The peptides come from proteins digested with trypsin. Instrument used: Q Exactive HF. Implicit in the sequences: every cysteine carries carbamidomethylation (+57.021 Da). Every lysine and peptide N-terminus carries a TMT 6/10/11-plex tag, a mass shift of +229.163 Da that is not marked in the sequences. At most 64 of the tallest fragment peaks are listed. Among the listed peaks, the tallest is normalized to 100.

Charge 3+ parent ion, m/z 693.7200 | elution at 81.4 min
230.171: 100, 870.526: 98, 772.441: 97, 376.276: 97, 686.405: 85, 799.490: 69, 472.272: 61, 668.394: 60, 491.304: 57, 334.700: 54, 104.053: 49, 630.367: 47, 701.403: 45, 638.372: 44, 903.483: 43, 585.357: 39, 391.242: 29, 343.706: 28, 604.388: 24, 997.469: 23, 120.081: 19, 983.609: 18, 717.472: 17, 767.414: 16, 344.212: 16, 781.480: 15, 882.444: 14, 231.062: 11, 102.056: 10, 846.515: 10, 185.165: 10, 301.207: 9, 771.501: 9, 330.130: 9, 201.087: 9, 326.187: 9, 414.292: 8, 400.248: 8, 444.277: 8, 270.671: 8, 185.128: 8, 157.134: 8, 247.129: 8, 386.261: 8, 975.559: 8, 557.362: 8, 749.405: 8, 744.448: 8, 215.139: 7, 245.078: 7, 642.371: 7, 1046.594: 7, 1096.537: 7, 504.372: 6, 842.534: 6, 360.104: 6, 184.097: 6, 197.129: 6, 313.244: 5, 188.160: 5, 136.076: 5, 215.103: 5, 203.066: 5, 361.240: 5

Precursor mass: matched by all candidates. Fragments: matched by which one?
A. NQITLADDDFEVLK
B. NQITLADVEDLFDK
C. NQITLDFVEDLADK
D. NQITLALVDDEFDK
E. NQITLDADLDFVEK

Best fit: D

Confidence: near certain
Peak labels:
  102.056 imm(E)
  120.081 imm(F)
  157.134 int LA-CO
  185.128 int LA
  197.129 int IT-H2O
  203.066 int DD-CO
  215.103 int VD
  215.139 int IT
  230.171 whole tag
  231.062 int DD
  245.078 int DE
  330.130 int VDD
  344.212 b1
  360.104 int DDE
  376.276 y1
  444.277 a2
  472.272 b2
  491.304 y2
  557.362 a3
  585.357 b3
  638.372 y3
  668.394 b4-H2O
  686.405 b4
  749.405 y4-H2O
  767.414 y4
  781.480 b5-H2O
  799.490 b5
  842.534 a6
  870.526 b6
  882.444 y5
  983.609 b7
  997.469 y6
  1096.537 y7